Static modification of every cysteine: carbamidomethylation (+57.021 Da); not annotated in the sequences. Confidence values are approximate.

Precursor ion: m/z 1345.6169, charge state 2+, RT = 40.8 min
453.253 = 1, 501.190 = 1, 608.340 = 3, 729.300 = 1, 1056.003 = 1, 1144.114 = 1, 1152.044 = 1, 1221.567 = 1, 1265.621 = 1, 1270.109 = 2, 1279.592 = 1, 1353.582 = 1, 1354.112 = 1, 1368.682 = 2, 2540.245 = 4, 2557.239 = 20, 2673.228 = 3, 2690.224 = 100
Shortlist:
#1 QGEADEVNFSGATLDGSQFEGVSAFK, probability 60%
Precursor neutral mass: 2689.219 Da
Ion assignments:
b5: 501.190
y6: 608.340
b7: 729.300
p: 2690.224

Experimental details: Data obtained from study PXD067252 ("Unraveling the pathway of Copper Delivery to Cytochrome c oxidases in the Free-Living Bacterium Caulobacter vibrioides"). Species of origin: Caulobacter vibrioides NA1000. Enzymatic digestion was performed using trypsin. The peptides were measured on timsTOF Pro.